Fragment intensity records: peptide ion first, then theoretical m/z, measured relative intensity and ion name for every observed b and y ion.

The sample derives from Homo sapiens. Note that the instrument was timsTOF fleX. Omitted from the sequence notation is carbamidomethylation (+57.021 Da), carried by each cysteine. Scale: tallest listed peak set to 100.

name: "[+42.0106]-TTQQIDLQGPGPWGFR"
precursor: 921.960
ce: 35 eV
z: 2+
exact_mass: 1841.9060
peak_mz: [245.1132, 322.1874, 373.1718, 379.2088, 501.2303, 614.3144, 662.3409, 729.3414, 816.4152, 842.4254, 873.4366, 970.4840, 1001.4952, 1027.5055, 1229.6062, 1278.6324, 1342.6903, 1470.7488]
h: [38, 55, 50, 55, 74, 52, 42, 77, 83, 28, 100, 67, 8, 49, 19, 14, 8, 27]
annotation: ["b2", "y2", "b3", "y3", "b4", "b5", "y5", "b6", "y7", "b7", "y8", "b8", "y9", "b9", "y11", "b12", "y12", "y13"]

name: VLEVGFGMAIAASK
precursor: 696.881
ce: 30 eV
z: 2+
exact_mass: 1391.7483
peak_mz: [305.1819, 342.2024, 376.2191, 691.3807, 748.4022, 952.4921]
h: [100, 43, 59, 9, 43, 26]
annotation: ["y3", "b3", "y4", "y7", "y8", "y10"]

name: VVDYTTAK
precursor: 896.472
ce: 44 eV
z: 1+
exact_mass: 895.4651
peak_mz: [314.1711, 319.1976, 420.2453, 578.2820, 679.3297, 698.3356, 797.4040]
h: [100, 64, 35, 32, 82, 93, 13]
annotation: ["b3", "y3", "y4", "b5", "b6", "y6", "y7"]

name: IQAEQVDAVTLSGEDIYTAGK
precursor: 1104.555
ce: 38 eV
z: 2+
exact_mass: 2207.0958
peak_mz: [539.2824, 896.4360, 953.4575, 954.4891, 1040.4895, 1168.6208, 1254.6212, 1539.7537]
h: [48, 93, 59, 100, 28, 95, 27, 35]
annotation: ["y5", "y8", "y9", "b9", "y10", "b11", "y12", "y15"]

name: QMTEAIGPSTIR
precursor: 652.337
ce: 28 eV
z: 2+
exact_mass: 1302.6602
peak_mz: [260.1064, 288.2030, 361.1540, 389.2507, 476.2827, 490.1966, 561.2337, 573.3355, 630.3569, 674.3178, 731.3392, 743.4410, 814.4781, 943.5208, 1016.4717, 1044.5684, 1129.5558, 1175.6089]
h: [5, 4, 10, 3, 4, 11, 7, 33, 100, 16, 4, 22, 13, 13, 3, 13, 3, 4]
annotation: ["b2", "y2", "b3", "y3", "y4", "b4", "b5", "y5", "y6", "b6", "b7", "y7", "y8", "y9", "b10", "y10", "b11", "y11"]

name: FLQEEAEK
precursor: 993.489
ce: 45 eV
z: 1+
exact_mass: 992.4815
peak_mz: [476.2351, 605.2777, 647.3035, 718.3406, 733.3363, 847.3832]
h: [65, 44, 94, 56, 100, 36]
annotation: ["y4", "y5", "b5", "b6", "y6", "b7"]